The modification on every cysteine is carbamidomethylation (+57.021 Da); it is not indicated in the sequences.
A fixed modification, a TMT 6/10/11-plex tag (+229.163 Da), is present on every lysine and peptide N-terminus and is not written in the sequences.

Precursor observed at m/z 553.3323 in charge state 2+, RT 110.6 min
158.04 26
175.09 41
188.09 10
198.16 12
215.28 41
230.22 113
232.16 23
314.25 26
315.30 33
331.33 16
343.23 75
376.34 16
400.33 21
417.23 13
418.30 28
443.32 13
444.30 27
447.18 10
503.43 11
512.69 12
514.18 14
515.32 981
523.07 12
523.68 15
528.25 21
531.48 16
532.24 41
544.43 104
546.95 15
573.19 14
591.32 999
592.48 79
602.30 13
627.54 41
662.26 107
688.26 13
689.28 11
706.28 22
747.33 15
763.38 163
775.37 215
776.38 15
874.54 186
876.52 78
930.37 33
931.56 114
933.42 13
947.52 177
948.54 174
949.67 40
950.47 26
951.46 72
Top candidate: LGDFLVGR
Chance of being right: 0.99
Chemical formula: C48[13C]4H85N12[15N]O13
Bonds covered: 7 of 7
Protein: Uncharacterized protein (PAPYR_1427, A0ABQ8USX2)
Observed mass: 1104.650 Da
Marked peaks: 158.04 [y1-NH3] | 175.09 [y1] | 232.16 [y2] | 314.25 [y3-NH3] | 315.30 [a1] | 343.23 [b1] | 400.33 [b2] | 444.30 [y4] | 515.32 [b3] | 544.43 [parent-H2O++] | 591.32 [y5] | 592.48 [y5 iso1] | 662.26 [b4] | 706.28 [y6] | 763.38 [y7] | 775.37 [b5] | 776.38 [b5 iso1] | 874.54 [b6] | 931.56 [b7]

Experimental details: The sample derives from Paratrimastix pyriformis. Conditions of this sample: material: cells; tmt channels: differential centrifugation subcellular fractions (LOPIT). Protease for the digest: trypsin. Recorded with CID fragmentation (instrument: Orbitrap Fusion). Low-resolution MS/MS; allow 0.5 m/z on fragment masses.